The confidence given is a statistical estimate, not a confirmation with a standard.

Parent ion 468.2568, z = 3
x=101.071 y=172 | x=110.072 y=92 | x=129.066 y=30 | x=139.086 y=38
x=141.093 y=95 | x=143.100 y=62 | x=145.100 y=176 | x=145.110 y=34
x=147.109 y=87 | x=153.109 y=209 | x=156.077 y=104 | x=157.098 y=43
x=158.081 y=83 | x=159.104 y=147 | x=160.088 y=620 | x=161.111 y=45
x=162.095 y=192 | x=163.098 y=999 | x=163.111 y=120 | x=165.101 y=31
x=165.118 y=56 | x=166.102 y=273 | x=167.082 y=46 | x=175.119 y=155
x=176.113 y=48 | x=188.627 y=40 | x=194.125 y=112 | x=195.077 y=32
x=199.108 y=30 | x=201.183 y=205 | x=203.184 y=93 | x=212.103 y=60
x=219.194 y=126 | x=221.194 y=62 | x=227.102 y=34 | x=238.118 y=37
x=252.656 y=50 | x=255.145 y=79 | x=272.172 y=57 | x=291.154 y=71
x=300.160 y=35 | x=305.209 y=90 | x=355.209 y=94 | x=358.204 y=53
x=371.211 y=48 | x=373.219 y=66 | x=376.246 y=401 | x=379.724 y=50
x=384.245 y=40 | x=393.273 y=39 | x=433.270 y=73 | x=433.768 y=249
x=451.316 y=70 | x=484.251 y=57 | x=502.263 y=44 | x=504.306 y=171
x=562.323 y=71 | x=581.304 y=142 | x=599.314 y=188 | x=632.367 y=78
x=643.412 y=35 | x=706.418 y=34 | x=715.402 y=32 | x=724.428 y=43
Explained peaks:
m/z 175.119: y1 +R
m/z 272.172: y2 +P
m/z 373.219: y3 +T
m/z 502.263: y4 +E
m/z 599.314: y5 +P
m/z 300.160: y5^2
m/z 376.246: b1 +[iTRAQ8plex]-A
m/z 504.306: b2 +Q
m/z 632.367: b3 +Q
m/z 255.145: y2-NH3
m/z 355.209: y3-H2O
m/z 484.251: y4-H2O
m/z 581.304: y5-H2O
m/z 291.154: y5-H2O^2
m/z 715.402: b4-H2O
m/z 101.071: imm Q
Putative peptide: [iTRAQ8plex]-AQQTAPETPR, 0.99
Theoretical neutral mass: 1401.7519 Da | Precursor mass error: -2.4 ppm | Cleavages seen: 8 of 9 | From protein: Cytochrome f (petA, B0JXB8) | Protein positions: 49-58 | Observed mass: 1401.749 Da | Specificity: one end was not made by the enzyme | Residues whose order the peaks leave open: T4-A5

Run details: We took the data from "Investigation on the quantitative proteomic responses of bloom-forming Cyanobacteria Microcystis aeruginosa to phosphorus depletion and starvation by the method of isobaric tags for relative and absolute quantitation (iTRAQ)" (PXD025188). The sample was obtained from Microcystis aeruginosa. Sample details: strain: FACHB-905; material: cells; medium: BG-11 with varied phosphorus; time: 7 days; mixed conditions: phosphorus 5.4 mg/L (2 replicates), 0.054 mg/L (3 replicates), 0 mg/L (3 replicates); fraction: SCX fraction 5. Peptides were produced with trypsin as the protease. Instrument used: Q Exactive HF. Fragmentation used: HCD.